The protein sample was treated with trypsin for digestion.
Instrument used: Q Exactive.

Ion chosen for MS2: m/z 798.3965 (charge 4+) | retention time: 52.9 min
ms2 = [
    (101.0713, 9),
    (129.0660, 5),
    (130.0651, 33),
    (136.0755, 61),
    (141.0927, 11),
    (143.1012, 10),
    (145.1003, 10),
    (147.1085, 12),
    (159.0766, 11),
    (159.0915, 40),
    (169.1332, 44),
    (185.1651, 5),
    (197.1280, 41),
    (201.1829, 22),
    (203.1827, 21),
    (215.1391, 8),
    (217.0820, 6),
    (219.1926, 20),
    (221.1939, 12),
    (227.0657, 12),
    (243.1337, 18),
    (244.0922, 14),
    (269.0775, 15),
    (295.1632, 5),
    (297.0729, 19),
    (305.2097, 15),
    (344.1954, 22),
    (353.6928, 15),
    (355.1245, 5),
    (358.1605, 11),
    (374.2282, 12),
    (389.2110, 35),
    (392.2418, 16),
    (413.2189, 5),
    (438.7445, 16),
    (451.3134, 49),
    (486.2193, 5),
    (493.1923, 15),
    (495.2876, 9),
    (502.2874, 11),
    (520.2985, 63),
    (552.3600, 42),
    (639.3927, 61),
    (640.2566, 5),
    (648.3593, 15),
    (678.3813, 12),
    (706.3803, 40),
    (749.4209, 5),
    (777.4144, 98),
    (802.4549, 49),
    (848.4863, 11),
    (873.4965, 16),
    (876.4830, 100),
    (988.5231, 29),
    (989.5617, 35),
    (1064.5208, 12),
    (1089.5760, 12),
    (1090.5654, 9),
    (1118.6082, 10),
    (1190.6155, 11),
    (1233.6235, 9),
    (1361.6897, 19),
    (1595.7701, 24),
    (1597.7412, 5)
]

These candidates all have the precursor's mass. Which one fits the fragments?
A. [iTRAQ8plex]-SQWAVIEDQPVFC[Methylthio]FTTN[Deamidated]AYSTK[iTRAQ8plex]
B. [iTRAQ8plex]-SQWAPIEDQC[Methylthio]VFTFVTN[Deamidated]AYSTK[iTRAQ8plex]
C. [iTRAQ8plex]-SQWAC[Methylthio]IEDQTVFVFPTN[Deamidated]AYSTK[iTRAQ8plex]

Choice A, [iTRAQ8plex]-SQWAVIEDQPVFC[Methylthio]FTTN[Deamidated]AYSTK[iTRAQ8plex]. The number of matched b and y ions is 17 for A, 11 for B and 11 for C.

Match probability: 98%
Peak identities:
- 101.0713: imm Q
- 136.0755: imm Y
- 159.0915: imm W
- 169.1332: int(PV-CO)
- 197.1280: int(PV)
- 215.1391: int(IE-CO)
- 217.0820: int(TN[Deamidated])
- 243.1337: int(IE)
- 244.0922: int(DQ)
- 269.0775: int(FC[Methylthio]-CO)
- 297.0729: int(FC[Methylthio])
- 305.2097: whole tag
- 344.1954: int(PVF)
- 358.1605: int(IED)
- 392.2418: b1
- 451.3134: y1
- 486.2193: int(IEDQ)
- 493.1923: int(PVFC[Methylthio])
- 502.2874: b2-H2O
- 520.2985: b2
- 552.3600: y2
- 639.3927: y3
- 640.2566: int(PVFC[Methylthio]F)
- 678.3813: a3
- 706.3803: b3
- 749.4209: a4
- 777.4144: b4
- 802.4549: y4
- 848.4863: a5
- 873.4965: y5
- 876.4830: b5
- 988.5231: y6
- 989.5617: b6
- 1089.5760: y7
- 1118.6082: b7
- 1190.6155: y8
- 1233.6235: b8
- 1361.6897: b9
- 1595.7701: precursor^2